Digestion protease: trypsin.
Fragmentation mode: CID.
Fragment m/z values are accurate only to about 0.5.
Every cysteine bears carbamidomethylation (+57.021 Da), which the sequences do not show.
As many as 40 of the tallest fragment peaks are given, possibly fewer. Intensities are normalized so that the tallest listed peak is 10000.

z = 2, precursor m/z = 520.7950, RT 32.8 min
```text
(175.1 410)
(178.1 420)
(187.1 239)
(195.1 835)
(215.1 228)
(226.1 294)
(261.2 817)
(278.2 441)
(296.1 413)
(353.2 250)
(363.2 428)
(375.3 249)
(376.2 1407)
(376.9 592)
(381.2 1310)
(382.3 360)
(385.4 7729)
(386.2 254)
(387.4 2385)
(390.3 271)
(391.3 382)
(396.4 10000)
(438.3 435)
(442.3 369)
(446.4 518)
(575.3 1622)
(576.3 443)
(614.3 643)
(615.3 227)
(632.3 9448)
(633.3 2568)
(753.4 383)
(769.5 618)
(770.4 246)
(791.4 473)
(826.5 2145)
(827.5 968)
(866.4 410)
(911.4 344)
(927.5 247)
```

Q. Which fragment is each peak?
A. 175.1 = y1 | 187.1 = a2 | 215.1 = b2 | 376.2 = y7-H2O++ | 381.2 = a4 | 385.4 = y7++ | 387.4 = y3 | 391.3 = b4-H2O | 438.3 = a5 | 575.3 = y5 | 576.3 = y5 13C | 614.3 = y6-H2O | 632.3 = y6 | 633.3 = y6 13C | 753.4 = b8 | 769.5 = y7 | 770.4 = y7 13C | 826.5 = y8 | 827.5 = y8 13C | 866.4 = b9 | 927.5 = y9

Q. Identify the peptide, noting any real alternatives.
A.
1. ITGHGTSVIR | 99%

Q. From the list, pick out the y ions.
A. y1, y3, y5, y6, y7, y8 and y9.